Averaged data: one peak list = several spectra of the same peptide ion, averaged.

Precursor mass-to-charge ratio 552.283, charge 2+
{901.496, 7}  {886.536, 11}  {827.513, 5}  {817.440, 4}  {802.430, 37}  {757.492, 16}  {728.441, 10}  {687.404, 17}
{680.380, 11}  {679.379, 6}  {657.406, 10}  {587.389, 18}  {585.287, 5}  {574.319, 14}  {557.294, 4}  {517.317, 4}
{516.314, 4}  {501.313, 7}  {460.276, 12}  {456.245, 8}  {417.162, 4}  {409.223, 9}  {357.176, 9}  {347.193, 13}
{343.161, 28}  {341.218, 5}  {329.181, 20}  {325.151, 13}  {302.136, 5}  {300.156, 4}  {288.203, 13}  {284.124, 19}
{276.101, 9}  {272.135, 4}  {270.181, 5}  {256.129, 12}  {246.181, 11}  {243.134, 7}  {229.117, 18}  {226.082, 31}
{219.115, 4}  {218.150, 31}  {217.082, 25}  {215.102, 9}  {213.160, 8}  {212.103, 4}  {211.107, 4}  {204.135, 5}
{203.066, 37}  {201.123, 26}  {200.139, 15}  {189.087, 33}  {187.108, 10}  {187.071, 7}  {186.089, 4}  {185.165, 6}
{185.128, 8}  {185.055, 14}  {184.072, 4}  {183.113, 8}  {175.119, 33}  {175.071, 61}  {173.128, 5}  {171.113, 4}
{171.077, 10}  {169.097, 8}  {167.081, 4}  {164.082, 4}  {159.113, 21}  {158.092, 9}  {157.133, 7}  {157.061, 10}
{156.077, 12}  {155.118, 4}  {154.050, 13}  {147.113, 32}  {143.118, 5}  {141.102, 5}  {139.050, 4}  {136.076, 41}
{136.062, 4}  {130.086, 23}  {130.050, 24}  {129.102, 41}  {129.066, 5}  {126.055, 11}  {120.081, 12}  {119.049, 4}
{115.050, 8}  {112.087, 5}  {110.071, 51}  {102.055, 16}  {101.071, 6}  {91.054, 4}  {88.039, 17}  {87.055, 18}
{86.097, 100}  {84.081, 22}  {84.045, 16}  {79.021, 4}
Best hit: DSVDLNLEAK
Certainty: very strong
Alternative assignments: n/a
PTMs: none
Formula: C46H78N12O19
Calculated mass: 1102.5506 Da
Residues the ladder does not order: D1-S2
Peak annotations: 86.097 = imm L/I; 175.071 = a2; 129.102 = y1-H2O; 203.066 = b2; 802.430 = y7; 147.113 = y1; 218.150 = y2; 343.161 = int DLN; 201.123 = y2-NH3; 130.086 = y1-NH3; 84.081 = imm K-NH3; 329.181 = y3-H2O; 284.124 = b3-H2O; 87.055 = imm N; 88.039 = a1; 687.404 = y6; 84.045 = imm E-H2O; 102.055 = imm E; 200.139 = y2-H2O; 574.319 = y5; 185.055 = b2-H2O; 347.193 = y3; 460.276 = y4; 357.176 = int NLE; 456.245 = int DLNL; 901.496 = y8; 302.136 = b3; 341.218 = int LNL; 557.294 = y5-NH3; 417.162 = b4

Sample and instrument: In terms of species, the sample is from Escherichia coli. The experiment used HCD for fragmentation.